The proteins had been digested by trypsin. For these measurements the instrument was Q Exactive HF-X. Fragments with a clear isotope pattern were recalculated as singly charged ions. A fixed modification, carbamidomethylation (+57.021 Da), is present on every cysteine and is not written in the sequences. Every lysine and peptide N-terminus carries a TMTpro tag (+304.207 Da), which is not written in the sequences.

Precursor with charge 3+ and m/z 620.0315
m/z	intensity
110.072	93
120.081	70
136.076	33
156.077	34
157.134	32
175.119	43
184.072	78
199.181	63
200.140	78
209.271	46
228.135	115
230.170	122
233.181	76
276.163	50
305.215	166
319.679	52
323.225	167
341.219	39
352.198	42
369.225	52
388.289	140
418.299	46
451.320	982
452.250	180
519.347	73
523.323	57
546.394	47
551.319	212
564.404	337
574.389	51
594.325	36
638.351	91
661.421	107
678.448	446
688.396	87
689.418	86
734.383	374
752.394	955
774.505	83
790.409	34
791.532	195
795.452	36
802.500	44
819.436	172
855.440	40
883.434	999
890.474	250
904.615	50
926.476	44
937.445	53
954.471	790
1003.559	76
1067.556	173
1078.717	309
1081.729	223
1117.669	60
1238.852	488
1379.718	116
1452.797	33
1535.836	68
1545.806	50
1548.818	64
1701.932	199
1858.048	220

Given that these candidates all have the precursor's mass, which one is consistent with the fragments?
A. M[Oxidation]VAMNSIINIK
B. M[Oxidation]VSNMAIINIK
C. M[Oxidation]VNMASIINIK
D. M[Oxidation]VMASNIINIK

Candidate B. Count the b and y ions that match: 9 for A, 12 for B, 9 for C and 9 for D.

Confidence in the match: 0.99
Ion assignments: b5 (883.434); y1 (451.320); b4 (752.394); b6 (954.471); y3 (678.448); b4-18 (734.383); y2 (564.404); b6-64 (890.474); b2 (551.319); y4 (791.532); b1 (452.250); b7 (1067.556); b5-64 (819.436); tag ion (305.215); int IN (228.135); y3-17 (661.421); b3 (638.351); b4-64 (688.396); y4-17 (774.505); int IN-28 (200.140); b7-64 (1003.559); a2 (523.323); b6-17 (937.445); y5 (904.615); y2-18 (546.394); a6 (926.476); a5 (855.440); int IIN (341.219)